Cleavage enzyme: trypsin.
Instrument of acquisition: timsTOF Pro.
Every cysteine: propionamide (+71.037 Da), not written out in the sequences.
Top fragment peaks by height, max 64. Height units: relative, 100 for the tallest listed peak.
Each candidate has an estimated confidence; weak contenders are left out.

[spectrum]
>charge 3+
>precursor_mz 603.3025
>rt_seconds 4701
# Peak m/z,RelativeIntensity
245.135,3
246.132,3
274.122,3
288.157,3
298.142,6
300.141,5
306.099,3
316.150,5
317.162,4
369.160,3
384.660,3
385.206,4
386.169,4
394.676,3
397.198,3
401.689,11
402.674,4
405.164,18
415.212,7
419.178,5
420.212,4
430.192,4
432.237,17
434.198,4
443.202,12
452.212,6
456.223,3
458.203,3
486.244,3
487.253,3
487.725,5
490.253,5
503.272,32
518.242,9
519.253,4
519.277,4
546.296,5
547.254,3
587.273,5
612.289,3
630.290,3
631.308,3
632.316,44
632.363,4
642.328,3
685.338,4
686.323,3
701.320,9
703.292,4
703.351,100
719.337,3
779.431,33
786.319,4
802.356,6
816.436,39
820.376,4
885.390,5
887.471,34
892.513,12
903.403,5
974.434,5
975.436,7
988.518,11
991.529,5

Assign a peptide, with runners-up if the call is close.
VCMLSNTTAIAEAWAR
Estimated confidence: 99%

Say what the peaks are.
274.12 (b(2)); 385.21 (int(AIAE)); 405.16 (b(3)); 415.21 (y(3)-NH3); 419.18 (int(CML)); 432.24 (y(3)); 458.20 (int(AEAW)); 486.24 (y(4)-NH3); 490.25 (a(4)); 503.27 (y(4)); 518.24 (b(4)); 587.27 (b(5)-H2O); 632.32 (y(5)); 685.34 (y(6)-H2O); 686.32 (y(6)-NH3); 701.32 (b(6)-H2O); 703.35 (y(6)); 802.36 (b(7)-H2O); 816.44 (y(7)); 820.38 (b(7)); 887.47 (y(8)); 903.40 (b(8)-H2O); 974.43 (b(9)-H2O); 975.44 (b(9)-NH3); 988.52 (y(9))

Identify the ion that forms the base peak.
Peak m/z 703.351 -> y(6): the last 6 residues (AEAWAR), charge 1+.

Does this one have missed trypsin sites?
Missed sites: 0.

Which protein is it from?
Tubulin alpha-1A chain (TUBA1A, Q71U36), residues 375 to 390 (shared; other genes: 5).

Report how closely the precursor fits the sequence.
Using the theoretical m/z of 603.2992, one obtains an error of +5.5 ppm.